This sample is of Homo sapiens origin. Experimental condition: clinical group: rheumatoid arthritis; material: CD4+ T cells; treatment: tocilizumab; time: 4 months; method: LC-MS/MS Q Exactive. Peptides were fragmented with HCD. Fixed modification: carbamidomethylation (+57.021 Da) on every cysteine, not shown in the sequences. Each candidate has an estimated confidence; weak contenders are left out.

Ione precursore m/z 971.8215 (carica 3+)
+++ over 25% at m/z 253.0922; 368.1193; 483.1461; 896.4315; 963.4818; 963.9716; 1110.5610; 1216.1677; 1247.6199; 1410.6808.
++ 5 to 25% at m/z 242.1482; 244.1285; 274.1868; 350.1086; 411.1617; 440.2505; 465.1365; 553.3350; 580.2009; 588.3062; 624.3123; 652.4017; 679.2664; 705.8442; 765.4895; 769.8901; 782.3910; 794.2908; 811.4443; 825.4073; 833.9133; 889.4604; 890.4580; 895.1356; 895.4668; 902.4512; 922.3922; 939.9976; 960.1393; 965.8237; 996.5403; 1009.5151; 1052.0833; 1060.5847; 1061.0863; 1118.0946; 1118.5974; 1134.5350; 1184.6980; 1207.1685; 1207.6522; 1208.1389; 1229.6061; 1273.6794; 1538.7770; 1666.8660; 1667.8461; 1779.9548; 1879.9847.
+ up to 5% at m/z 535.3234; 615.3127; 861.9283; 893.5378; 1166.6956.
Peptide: DDHDPVDKIVLQKYHTINGHNAEVR
Est. probability: 99%
Other contenders: n/a
PTMs: none
Chemical formula: C126H197N39O41
Calculated mass: 2912.4529 Da
Precursor mass error: -3.5 ppm
Matched intensity: 83%
Cleavages seen: 19 of 24
Protein match: Heterogeneous nuclear ribonucleoproteins A2/B1 (HNRNPA2B1, P22626)
Residues: 161-185
Species: Homo sapiens
Measured neutral mass: 2912.443 Da
Residues whose order the peaks leave open: G19-H20, N21-E23, V24-R25
What each peak is: 242.1482 internal LQ, 244.1285 internal DK, 253.0922 internal DH, 274.1868 y2, 350.1086 b3-H2O, 368.1193 b3, 440.2505 internal PVDK, 465.1365 b4-H2O, 483.1461 b4, 553.3350 internal PVDKI, 580.2009 b5, 588.3062 y5, 615.3127 b11-H2O++, 624.3123 b11++, 652.4017 internal PVDKIV, 679.2664 b6, 705.8442 y12++, 769.8901 y13++, 782.3910 y7, 794.2908 b7, 825.4073 b14-NH3++, 833.9133 b14++, 890.4580 y15++, 895.1356 y23+++, 895.4668 y23+++ iso1, 896.4315 y8, 902.4512 b15++, 922.3922 b8, 939.9976 y16++, 965.8237 parent-H2O+++, 996.5403 y17++, 1009.5151 y9, 1052.0833 y18-NH3++, 1060.5847 y18++, 1061.0863 y18++ iso1, 1110.5610 y10, 1118.0946 y19++, 1118.5974 y19++ iso1, 1134.5350 b10, 1207.1685 y21-H2O++, 1207.6522 y21-NH3++, 1216.1677 y21++, 1229.6061 b11-H2O, 1247.6199 b11, 1273.6794 y22++, 1410.6808 y12, 1538.7770 y13